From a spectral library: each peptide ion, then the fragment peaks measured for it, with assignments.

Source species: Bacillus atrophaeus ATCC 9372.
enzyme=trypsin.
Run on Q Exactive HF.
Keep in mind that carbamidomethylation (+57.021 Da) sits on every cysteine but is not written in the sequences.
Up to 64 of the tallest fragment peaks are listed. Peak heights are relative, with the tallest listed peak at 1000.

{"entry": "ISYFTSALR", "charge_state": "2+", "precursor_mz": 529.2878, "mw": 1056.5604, "peak_list": {"74.061": [33, "imm T"],"82.646": 24,"84.045": 88,"84.081": 91,"86.097": [1000, "imm L/I"],"88.040": 21,"101.071": 19,"102.055": 124,"104.053": 19,"110.071": 85,"120.081": [175, "imm F"],"129.102": 126,"130.086": 43,"136.075": [410, "imm Y"],"136.087": 27,"143.118": 38,"147.112": 22,"169.133": 30,"171.113": 21,"173.128": [185, "a2"],"175.086": 38,"175.120": [63, "y1"],"183.112": [29, "b2-H2O"],"191.117": 25,"197.128": 27,"201.123": [153, "b2"],"215.138": 32,"217.097": 33,"223.107": [67, "int(SY-CO)"],"235.107": 448,"242.186": 18,"243.132": 28,"251.101": [26, "int(SY)"],"258.143": 20,"263.101": 130,"283.143": [99, "int(YF-CO)"],"296.123": 18,"311.136": [31, "int(YF)"],"334.138": 28,"346.175": [53, "b3-H2O"],"359.241": [21, "y3"],"363.186": 28,"420.222": [18, "y7-H2O(2+)"],"442.224": 28,"446.272": [62, "y4"],"460.239": 247,"462.237": 25,"547.319": [323, "y5"],"575.262": 20,"576.268": 20,"676.378": [31, "y6-H2O"],"691.334": 27,"694.386": [322, "y6"],"722.329": 28,"723.333": 35,"793.373": 57,"794.373": 79,"796.411": 22,"814.423": 31,"839.425": 19,"857.446": [219, "y7"],"926.467": [31, "y8-H2O"],"927.503": 24,"944.482": [239, "y8"]}}
Probability: 99%

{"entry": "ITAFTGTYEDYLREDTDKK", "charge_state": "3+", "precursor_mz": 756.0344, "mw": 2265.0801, "peak_list": {"173.092": [89, "int(TA)"],"187.144": [620, "a2"],"191.118": [164, "int(AF-CO)"],"197.128": [716, "b2-H2O"],"200.139": 319,"215.139": [473, "b2"],"219.112": [103, "int(AF)"],"221.128": [124, "int(FT-CO)"],"226.119": 102,"237.134": 91,"249.122": [94, "int(FT)"],"268.135": 94,"268.165": [659, "b3-H2O"],"275.207": [786, "y2"],"286.174": [81, "b3"],"291.164": 94,"320.159": [127, "int(TAF)"],"342.202": 222,"405.247": 122,"445.252": 92,"491.281": [220, "y4"],"536.283": 160,"550.334": 226,"578.332": 318,"584.299": [110, "y9(2+)"],"605.944": 84,"643.829": 99,"655.310": 74,"730.342": 111,"735.363": [81, "y6"],"745.341": 87,"787.865": [148, "y12(2+)"],"837.444": 98,"838.389": [134, "y13(2+)"],"858.385": [76, "y14-NH3(2+)"],"866.905": [639, "y14(2+)"],"893.388": 102,"908.416": [166, "y15-H2O(2+)"],"917.429": [693, "y15(2+)"],"934.498": 1000,"962.925": 95,"981.936": 89,"982.461": [102, "y16-NH3(2+)"],"990.966": [582, "y16(2+)"],"1017.471": [243, "y17-H2O(2+)"],"1026.480": [887, "y17(2+)"],"1068.510": [85, "y18-NH3(2+)"],"1071.546": 179,"1077.007": [340, "y18(2+)"],"1137.487": 123,"1167.578": [142, "y9"],"1265.589": [81, "y10-NH3"],"1282.613": [76, "y10"],"1343.561": 103,"1411.648": [98, "y11"],"1458.595": 115,"1459.581": 119,"1559.634": 228,"1561.656": 142,"1586.663": 114,"1706.707": 104,"1777.711": 134,"1779.722": 100,"1879.826": 83}}
Probability: 99%

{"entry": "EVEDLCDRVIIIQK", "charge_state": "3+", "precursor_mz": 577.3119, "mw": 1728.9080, "peak_list": {"120.081": 1000,"129.102": [504, "y1-H2O"],"130.086": [187, "y1-NH3"],"136.076": 281,"143.081": 70,"143.117": 170,"147.113": [318, "y1"],"155.117": 77,"157.133": 129,"158.092": 105,"161.092": 92,"171.113": 69,"175.118": 216,"177.102": 456,"183.113": 745,"183.149": 89,"189.087": 114,"201.123": [470, "a2"],"205.097": 113,"211.107": [190, "b2-H2O"],"228.097": 110,"229.117": [68, "b2"],"239.094": 119,"242.150": 69,"245.077": 98,"246.106": 75,"257.160": [147, "y2-H2O"],"258.144": [180, "y2-NH3"],"262.117": 94,"274.186": 141,"275.171": [98, "y2"],"285.008": 109,"299.061": 81,"355.068": 308,"388.253": [106, "y3"],"408.726": 110,"429.158": 84,"444.292": 285,"455.177": [114, "b4-H2O"],"555.741": 481,"568.754": 89,"572.827": [214, "y9(2+)"],"573.336": 284,"629.373": [112, "y10(2+)"],"671.866": 83,"686.876": [185, "y11(2+)"],"687.380": 413,"721.345": 77,"742.399": [172, "y12-H2O(2+)"],"751.407": [261, "y12(2+)"],"757.384": 88,"758.393": 110,"773.427": 90,"801.422": 444,"816.449": 124,"872.437": 94,"874.414": 110,"932.456": 112,"948.492": 307,"985.503": 107,"1098.581": 76,"1114.542": 147,"1116.558": 96,"1227.637": 124}}
Probability: 99%